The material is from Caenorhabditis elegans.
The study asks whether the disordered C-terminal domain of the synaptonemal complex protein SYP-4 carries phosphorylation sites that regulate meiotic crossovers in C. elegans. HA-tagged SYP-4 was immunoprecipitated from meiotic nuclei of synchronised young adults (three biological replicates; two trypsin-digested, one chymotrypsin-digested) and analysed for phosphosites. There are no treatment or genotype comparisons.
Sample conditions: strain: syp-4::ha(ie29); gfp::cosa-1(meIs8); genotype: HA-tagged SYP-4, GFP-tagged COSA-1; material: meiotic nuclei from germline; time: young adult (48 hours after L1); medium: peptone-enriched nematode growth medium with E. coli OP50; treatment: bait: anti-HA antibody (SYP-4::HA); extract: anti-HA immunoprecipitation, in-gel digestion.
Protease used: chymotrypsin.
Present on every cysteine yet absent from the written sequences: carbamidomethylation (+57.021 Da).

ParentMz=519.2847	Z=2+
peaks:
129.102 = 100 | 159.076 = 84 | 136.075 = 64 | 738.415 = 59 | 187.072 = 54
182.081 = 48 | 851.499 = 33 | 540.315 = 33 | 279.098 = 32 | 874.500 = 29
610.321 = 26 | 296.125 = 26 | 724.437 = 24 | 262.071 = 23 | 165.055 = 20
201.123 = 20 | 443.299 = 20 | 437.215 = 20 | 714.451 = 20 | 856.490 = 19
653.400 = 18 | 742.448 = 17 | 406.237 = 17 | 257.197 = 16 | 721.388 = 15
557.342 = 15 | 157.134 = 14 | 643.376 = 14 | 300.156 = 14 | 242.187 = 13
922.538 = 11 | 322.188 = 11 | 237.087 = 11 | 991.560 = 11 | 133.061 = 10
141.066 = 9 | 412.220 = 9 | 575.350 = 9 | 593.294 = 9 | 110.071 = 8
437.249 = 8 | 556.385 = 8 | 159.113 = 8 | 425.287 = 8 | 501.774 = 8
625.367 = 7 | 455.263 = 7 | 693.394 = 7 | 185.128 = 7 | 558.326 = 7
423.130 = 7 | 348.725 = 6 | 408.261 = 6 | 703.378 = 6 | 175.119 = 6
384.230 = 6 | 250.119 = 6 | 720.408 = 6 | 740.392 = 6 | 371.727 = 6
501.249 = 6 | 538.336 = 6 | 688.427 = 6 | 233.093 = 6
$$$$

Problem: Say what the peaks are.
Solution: 182.081 [y1]; 296.125 [y2]; 610.321 [y5]; 738.415 [y6]; 851.499 [y7]; 922.538 [y8]; 187.072 [b2]; 300.156 [b3]; 643.376 [b6]; 742.448 [b7]; 371.727 [b7²⁺]; 856.490 [b8]; 279.098 [y2-NH3]; 593.294 [y5-NH3]; 720.408 [y6-H2O]; 721.388 [y6-NH3]; 538.336 [b5-H2O]; 625.367 [b6-H2O]; 724.437 [b7-H2O]; 159.076 [a2]; 714.451 [a7]; 157.134 [AI-CO internal]; 185.128 [AI internal]; 242.187 [IK internal]; 257.197 [KK internal]; 443.299 [KKSV internal]; 136.075 [immonium Y]

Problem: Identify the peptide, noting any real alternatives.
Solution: DAIKKSVNY (0.99)